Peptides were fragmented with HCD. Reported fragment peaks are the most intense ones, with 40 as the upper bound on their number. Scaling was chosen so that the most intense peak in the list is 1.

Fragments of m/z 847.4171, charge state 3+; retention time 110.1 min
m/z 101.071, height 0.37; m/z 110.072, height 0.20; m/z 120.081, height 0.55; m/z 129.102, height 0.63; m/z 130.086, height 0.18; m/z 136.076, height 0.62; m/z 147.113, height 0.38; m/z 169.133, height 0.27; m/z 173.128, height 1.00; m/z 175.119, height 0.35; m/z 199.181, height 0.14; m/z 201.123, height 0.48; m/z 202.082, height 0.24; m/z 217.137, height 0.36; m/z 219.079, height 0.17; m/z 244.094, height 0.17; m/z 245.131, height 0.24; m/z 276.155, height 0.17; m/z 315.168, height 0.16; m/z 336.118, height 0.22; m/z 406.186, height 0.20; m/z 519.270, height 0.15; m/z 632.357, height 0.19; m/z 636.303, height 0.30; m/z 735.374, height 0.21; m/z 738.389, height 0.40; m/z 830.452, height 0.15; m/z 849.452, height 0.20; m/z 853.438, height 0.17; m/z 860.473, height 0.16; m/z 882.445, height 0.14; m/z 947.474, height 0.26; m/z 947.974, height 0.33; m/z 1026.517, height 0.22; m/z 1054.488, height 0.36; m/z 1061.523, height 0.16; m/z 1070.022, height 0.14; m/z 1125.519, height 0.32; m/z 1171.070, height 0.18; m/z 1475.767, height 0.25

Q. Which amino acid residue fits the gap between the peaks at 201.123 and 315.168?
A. A difference of 114.045 is observed; it matches asparagine (N), residue mass 114.043.

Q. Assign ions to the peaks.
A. 175.12 -> y1 | 406.19 -> y3 | 519.27 -> y4 | 632.36 -> y5 | 860.47 -> y7 | 1475.77 -> y12 | 738.39 -> y12++ | 853.44 -> y14++ | 947.47 -> y16++ | 1026.52 -> y18++ | 1070.02 -> y19++ | 201.12 -> b2 | 315.17 -> b3 | 1061.52 -> y19-NH3++ | 173.13 -> a2 | 202.08 -> internal NS | 101.07 -> imm(Q) | 120.08 -> imm(F) | 947.97 -> y16++ iso1

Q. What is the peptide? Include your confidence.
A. SLNSSSASTTEPDFQKDILIAC(+57.02)R
Posterior probability: 0.99
Not ruled out: n/a

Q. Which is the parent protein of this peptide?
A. Leucine-rich PPR motif-containing protein, mitochondrial (LRPPRC, P42704), residues 1022 to 1044.

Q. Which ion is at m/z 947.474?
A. At m/z 947.474 the ion is y16++, which denotes the last 16 residues (STTEPDFQKDILIACR), charge 2+.

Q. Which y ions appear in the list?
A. y1, y3, y4, y5, y7, y12, y14, y16, y18 and y19.